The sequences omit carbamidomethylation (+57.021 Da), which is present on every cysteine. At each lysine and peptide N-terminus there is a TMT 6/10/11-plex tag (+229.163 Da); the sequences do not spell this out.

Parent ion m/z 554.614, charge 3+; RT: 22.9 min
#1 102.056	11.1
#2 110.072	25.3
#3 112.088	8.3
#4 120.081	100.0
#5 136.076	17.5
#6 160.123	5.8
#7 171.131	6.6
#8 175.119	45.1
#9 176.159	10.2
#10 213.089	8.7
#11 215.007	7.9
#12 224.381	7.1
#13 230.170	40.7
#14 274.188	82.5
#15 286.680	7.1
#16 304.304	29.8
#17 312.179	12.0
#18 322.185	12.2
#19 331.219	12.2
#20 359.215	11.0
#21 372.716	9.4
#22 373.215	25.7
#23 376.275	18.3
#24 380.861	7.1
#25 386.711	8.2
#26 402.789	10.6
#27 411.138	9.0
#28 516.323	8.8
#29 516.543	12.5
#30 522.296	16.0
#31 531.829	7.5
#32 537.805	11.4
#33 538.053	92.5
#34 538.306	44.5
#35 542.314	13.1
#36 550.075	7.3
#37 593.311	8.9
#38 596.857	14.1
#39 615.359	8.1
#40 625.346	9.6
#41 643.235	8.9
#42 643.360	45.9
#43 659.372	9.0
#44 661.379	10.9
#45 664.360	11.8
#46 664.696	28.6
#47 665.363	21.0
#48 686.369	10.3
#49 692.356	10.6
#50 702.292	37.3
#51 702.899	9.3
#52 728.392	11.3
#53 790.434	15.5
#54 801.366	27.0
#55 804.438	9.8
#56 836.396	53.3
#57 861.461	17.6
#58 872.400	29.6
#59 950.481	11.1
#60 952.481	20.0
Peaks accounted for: 175.119 y1, 312.179 y2, 702.292 y5, 801.366 y6, 872.400 y7, 331.219 b1, 542.314 b3, 643.360 b4, 790.434 b5, 861.461 b6, 625.346 b4-H2O, 102.056 imm E, 110.072 imm H, 112.088 imm R-NH3, 120.081 imm F, 230.170 whole tag
Rank 1: TPNTFAVCTEHR (confident, 99%)
Modifications: only the fixed ones; Formula: C68[13C]4H113N20[15N]O22S; Intensity explained: 37%; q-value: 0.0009; Source protein: Kinesin-like protein KIF1A (Kif1a, F1M4A4); Residues: 1655-1666; Protein's organism: Rattus norvegicus; Order taken from the database: P2-N3, C8-E10

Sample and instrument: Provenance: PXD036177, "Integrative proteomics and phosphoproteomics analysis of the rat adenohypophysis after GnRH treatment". Species sampled: Rattus norvegicus. Sample details: material: adenohypophysis; multiplexed conditions: negative control and GnRH (gonadorelin) treated. Protease used: trypsin. Instrument: Q Exactive HF, HCD.